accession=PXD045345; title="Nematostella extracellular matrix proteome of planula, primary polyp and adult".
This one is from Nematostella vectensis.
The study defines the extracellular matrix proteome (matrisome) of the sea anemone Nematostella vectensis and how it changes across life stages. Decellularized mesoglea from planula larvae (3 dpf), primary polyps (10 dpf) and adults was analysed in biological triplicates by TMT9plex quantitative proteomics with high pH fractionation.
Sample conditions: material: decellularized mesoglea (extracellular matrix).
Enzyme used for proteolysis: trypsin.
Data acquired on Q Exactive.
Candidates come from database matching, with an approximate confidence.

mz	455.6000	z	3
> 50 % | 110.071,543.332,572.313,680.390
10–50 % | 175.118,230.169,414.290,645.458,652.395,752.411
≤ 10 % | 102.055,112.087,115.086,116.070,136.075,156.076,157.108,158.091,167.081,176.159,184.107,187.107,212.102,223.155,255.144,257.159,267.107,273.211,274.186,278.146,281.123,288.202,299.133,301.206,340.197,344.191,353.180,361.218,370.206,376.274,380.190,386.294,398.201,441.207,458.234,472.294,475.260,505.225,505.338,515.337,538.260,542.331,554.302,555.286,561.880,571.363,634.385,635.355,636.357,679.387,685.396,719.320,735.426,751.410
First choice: (tmt)-ALEHIPNSVR
Estimated confidence: 0.99
Modifications: a TMT 6/10/11-plex tag on the N-terminus | Calculated monoisotopic mass: 1363.7775 Da | Error: +0.5 ppm | Bonds covered: 9 of 9 | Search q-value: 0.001 | From protein: Pre-mRNA-processing factor 6 (NEMVEDRAFT_v1g130381, A7SSX5) | Location: 388-397 | Organism: Nematostella vectensis | Precursor neutral mass: 1363.778 Da | Order not shown by the fragments: none
Fragment assignments: 110.07 (immonium H); 543.33 (b3); 572.31 (y5); 680.39 (b4); 175.12 (y1); 652.40 (a4); 230.17 (intact tag); 414.29 (b2); 515.34 (a3); 475.26 (y4); 301.21 (b1); 299.13 (int PNS); 555.29 (y5-17); 212.10 (int PN); 158.09 (y1-17); 274.19 (y2); 361.22 (y3); 685.40 (y6); 458.23 (y4-17); 112.09 (immonium R-17); 102.06 (immonium E); 281.12 (int PNS-18); 380.19 (int LEH); 278.15 (y5-17^2); 386.29 (a2); 257.16 (y2-17); 554.30 (y5-18); 344.19 (y3-17); 273.21 (a1); 398.20 (int PNSV); 267.11 (int EH); 184.11 (int PN-28); 187.11 (int SV); 157.11 (y1-18)